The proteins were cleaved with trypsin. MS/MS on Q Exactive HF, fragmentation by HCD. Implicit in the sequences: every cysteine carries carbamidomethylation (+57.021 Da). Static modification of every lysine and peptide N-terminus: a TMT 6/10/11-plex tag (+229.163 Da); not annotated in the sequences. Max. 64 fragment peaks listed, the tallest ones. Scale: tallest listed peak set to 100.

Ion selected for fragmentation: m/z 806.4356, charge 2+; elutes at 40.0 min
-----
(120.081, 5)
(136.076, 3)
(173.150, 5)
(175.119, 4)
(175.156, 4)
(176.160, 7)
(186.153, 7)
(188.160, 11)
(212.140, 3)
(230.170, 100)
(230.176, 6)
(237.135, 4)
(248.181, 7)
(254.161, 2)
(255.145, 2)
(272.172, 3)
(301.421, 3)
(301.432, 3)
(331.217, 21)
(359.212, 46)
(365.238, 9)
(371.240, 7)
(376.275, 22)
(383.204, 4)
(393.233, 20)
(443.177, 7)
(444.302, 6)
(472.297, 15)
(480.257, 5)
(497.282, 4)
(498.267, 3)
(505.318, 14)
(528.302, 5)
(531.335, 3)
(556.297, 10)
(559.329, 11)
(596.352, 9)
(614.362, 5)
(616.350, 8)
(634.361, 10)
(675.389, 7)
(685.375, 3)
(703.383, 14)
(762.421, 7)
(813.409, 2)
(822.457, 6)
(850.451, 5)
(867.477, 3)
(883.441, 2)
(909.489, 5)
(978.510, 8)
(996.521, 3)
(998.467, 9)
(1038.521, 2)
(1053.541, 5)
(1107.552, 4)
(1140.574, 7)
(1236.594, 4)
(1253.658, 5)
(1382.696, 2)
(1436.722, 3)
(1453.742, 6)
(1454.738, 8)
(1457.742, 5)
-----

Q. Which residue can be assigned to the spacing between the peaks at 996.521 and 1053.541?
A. The observed gap, 57.020, agrees with the residue mass of glycine (G), 57.021.

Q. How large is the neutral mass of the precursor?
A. The neutral mass is 1610.857 Da, from (m/z − 1.00728) × 2.

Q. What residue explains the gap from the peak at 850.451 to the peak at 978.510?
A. The residue matching the gap of 128.059 is glutamine (Q), residue mass 128.059.

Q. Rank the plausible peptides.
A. ELSGSFQEEK
Estimated confidence: secure, 99%

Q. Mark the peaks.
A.
F immonium	120.081
whole tag	230.170
a_1	331.217
b_1	359.212
y_1	376.275
a_2	444.302
b_2	472.297
y_2	505.318
a_3	531.335
b_3	559.329
b_4	616.350
y_3	634.361
a_5	675.389
b_5-H2O	685.375
b_5	703.383
y_4	762.421
a_6	822.457
b_6	850.451
y_5	909.489
b_7	978.510
y_6	996.521
y_7	1053.541
b_8	1107.552
y_8	1140.574
b_9	1236.594
y_9	1253.658